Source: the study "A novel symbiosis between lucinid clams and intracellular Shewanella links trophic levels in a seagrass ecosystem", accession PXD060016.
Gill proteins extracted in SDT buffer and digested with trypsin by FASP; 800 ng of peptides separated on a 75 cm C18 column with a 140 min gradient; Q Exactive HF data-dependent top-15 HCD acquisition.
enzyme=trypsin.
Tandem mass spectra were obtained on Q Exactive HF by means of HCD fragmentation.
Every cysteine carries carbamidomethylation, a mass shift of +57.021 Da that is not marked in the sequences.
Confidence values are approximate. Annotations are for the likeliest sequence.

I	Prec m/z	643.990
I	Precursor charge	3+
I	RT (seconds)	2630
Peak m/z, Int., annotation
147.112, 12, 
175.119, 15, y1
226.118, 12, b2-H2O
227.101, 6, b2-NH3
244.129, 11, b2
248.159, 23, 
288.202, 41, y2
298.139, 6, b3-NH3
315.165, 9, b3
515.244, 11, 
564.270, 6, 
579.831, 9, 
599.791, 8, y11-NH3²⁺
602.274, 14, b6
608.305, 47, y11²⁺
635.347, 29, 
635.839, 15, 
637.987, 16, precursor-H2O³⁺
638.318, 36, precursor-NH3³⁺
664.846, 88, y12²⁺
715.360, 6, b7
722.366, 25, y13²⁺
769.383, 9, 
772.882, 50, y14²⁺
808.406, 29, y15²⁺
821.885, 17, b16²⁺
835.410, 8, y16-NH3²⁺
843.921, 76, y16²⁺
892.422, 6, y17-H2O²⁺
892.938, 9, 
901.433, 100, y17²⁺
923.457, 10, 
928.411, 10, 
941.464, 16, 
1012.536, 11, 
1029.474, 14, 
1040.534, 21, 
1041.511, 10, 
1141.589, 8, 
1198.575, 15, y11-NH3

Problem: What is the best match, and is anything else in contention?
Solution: KDAATDIPSGNRETGEIR - 0.90

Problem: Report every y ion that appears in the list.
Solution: y1, y2, y11, y12, y13, y14, y15, y16 and y17.

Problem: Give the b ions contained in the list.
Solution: b2, b3, b6, b7 and b16.

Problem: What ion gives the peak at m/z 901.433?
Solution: The peak at m/z 901.433 comes from y17²⁺, that is, the last 17 residues (DAATDIPSGNRETGEIR), charge 2+.